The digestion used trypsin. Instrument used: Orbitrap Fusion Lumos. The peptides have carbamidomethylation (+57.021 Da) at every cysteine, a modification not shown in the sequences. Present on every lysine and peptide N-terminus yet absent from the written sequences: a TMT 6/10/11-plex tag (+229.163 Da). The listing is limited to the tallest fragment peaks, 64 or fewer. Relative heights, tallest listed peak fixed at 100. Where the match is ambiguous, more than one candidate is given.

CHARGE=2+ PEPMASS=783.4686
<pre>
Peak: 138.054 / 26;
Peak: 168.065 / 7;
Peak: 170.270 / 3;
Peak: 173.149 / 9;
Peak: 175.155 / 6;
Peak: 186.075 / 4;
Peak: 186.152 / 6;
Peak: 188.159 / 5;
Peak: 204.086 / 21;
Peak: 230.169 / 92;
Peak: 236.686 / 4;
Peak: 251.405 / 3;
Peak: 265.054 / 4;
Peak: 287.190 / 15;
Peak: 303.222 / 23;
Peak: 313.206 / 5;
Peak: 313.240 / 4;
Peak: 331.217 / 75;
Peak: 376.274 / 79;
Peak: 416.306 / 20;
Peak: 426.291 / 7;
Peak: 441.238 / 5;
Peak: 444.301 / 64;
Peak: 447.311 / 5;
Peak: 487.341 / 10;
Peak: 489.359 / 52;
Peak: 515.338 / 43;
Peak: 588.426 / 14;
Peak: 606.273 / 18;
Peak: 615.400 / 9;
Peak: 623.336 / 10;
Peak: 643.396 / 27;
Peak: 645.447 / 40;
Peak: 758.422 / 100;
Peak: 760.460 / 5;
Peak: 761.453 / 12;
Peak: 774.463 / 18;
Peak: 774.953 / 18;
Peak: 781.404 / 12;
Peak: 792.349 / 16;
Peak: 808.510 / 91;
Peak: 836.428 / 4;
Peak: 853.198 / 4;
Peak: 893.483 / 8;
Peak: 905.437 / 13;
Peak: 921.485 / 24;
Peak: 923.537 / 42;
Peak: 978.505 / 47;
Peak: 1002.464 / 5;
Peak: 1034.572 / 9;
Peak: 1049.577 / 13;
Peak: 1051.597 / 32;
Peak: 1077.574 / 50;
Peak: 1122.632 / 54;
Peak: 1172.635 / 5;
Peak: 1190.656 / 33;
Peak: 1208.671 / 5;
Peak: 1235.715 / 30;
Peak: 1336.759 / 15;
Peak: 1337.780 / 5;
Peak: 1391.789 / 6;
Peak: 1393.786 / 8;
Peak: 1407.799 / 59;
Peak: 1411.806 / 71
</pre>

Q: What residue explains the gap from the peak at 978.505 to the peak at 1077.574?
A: A residue mass of 99.068, that of valine (V), matches the observed gap of 99.069.

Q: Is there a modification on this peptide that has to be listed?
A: Modifications to report: none.

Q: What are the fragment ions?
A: 230.169 [tag ion]; 303.222 [a1+]; 331.217 [b1+]; 376.274 [y1+]; 416.306 [a2+]; 426.291 [b2-H2O+]; 444.301 [b2+]; 487.341 [a3+]; 489.359 [y2+]; 515.338 [b3+]; 588.426 [y3+]; 615.400 [a4+]; 643.396 [b4+]; 645.447 [y4+]; 758.422 [b5+]; 774.463 [p-H2O++]; 774.953 [p-NH3++]; 808.510 [y5+]; 921.485 [b6+]; 923.537 [y6+]; 978.505 [b7+]; 1034.572 [y7-NH3+]; 1049.577 [a8+]; 1051.597 [y7+]; 1077.574 [b8+]; 1122.632 [y8+]; 1190.656 [b9+]; 1235.715 [y9+]

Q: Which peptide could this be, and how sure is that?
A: TIAQDYGVLK
How sure: 0.99

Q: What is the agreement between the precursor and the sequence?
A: A theoretical m/z of 783.4688 puts the error at -0.2 ppm.

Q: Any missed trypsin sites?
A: None present.

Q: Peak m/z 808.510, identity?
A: The peak at m/z 808.510 comes from y5+, that is, the last 5 residues (YGVLK), charge 1+.